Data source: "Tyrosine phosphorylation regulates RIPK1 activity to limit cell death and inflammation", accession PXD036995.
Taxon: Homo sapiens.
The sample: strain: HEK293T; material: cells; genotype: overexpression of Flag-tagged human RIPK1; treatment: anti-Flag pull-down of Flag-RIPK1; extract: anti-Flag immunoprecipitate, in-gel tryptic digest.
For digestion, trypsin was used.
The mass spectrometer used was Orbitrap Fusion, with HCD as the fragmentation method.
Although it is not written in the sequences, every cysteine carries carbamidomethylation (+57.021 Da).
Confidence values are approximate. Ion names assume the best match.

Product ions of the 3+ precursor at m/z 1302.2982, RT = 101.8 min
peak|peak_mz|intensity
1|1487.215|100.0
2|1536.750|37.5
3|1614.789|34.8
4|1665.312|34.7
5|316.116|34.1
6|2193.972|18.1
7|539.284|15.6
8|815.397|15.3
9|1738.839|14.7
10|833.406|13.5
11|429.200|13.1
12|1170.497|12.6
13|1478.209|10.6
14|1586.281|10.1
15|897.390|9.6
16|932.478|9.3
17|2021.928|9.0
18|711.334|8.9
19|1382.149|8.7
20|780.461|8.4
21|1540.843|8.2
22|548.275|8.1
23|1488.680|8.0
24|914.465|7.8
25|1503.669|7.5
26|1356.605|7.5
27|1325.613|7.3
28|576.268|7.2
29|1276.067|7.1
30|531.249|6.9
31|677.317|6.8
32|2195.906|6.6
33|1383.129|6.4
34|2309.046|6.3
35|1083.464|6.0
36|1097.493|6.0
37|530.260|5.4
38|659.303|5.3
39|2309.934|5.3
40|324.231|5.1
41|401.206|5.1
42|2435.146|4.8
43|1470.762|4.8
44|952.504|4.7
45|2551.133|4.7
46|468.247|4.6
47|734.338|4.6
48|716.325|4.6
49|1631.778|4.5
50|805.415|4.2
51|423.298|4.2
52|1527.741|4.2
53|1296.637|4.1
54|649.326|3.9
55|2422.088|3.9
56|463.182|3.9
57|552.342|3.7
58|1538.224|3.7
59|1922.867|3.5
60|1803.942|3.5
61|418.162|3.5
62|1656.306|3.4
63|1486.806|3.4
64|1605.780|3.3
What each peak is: 468.247: y4, 539.284: y5 +A, 711.334: y7 +GD, 897.390: y9 +GE, 1083.464: y11 +GE, 1170.497: y12 +S, 1356.605: y14 +SV, 1503.669: y15 +F, 1922.867: y19, 2021.928: y20 +V, 2193.972: y22 +GD, 1097.493: y22²⁺, 2422.088: y24 +LD, 2551.133: y25 +E, 1276.067: y25²⁺, 1325.613: y26²⁺ +V, 1382.149: y27²⁺ +L, 1487.215: y29²⁺ +PI, 1536.750: y30²⁺ +V, 1586.281: y31²⁺ +V, 1614.789: y32²⁺ +G, 1665.312: y33²⁺ +T, 1738.839: y34²⁺ +F, 316.116: b3 +GEE, 429.200: b4 +L, 576.268: b5 +F, 677.317: b6 +T, 734.338: b7 +G, 833.406: b8 +V, 932.478: b9 +V, 1478.209: y29-H2O²⁺, 1527.741: y30-H2O²⁺, 1605.780: y32-H2O²⁺, 1656.306: y33-H2O²⁺, 659.303: b6-H2O, 716.325: b7-H2O, 815.397: b8-H2O, 914.465: b9-H2O, 401.206: a4, 548.275: a5, 649.326: a6, 805.415: a8, 1296.637: parent-NH3³⁺, 324.231: internal-PIL, 423.298: internal-VPIL, 552.342: internal-PILVE
Best match: GEELFTGVVPILVELDGDVN[Ammonia-loss]GHKFSVSGEGEGDATYGK
Posterior probability: 70%
Precursor neutral mass: 3903.873 Da